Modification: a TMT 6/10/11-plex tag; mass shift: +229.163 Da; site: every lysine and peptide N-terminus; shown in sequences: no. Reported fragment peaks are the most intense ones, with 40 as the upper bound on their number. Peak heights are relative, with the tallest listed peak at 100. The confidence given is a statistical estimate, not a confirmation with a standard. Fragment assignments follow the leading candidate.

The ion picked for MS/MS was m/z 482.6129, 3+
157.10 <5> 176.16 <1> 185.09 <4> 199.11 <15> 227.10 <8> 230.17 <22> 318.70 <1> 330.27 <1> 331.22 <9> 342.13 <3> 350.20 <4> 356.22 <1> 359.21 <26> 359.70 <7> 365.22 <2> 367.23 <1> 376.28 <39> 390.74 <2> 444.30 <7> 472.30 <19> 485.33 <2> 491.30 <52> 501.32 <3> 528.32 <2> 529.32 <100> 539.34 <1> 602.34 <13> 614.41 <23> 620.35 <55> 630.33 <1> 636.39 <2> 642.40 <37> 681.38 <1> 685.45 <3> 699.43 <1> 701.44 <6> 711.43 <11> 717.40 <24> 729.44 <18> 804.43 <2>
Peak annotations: y1 (376.28), y2 (491.30), y3 (620.35), y4 (717.40), y5 (804.43), b1 (359.21), b2 (472.30), b3 (529.32), b4 (642.40), b5 (729.44), y3-H2O (602.34), y4-H2O^2 (350.20), b5-H2O (711.43), a1 (331.22), a2 (444.30), a3 (501.32), a4 (614.41), a5 (701.44), SP-CO internal (157.10), SP internal (185.09), PE-CO internal (199.11), PE internal (227.10), PED internal (342.13), intact tag (230.17)
Putative peptide: EIGISPEDK 99%
PTMs: only the fixed ones
Chemical formula: C58[13C]8H110N12[15N]2O21
Precursor error: -0.7 ppm
Matched intensity: 94%
Bonds covered: 8 of 8
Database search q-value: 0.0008
Protein match: Proline dehydrogenase 1, mitochondrial (slgA, Q04499)
Location: 587-595
Protein's organism: Drosophila melanogaster
Order taken from the database: none

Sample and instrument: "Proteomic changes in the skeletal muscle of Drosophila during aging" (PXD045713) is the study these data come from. Source organism: Drosophila melanogaster. Thoraces (50 per sample) homogenised in 8 M urea, LysC/trypsin digestion, TMT 10-plex labelling, pooled, basic pH reverse-phase fractionation, acidic pH C18 nanoLC-MS/MS on Orbitrap Fusion, data-dependent HCD. Sample conditions: run type: fraction series; strain: w1118; material: thorax (skeletal muscle), male; mixed conditions: age 1 week and 8 weeks; fraction: 7. Protein cleavage by trypsin. Spectra were acquired by HCD fragmentation; the instrument was Orbitrap Fusion.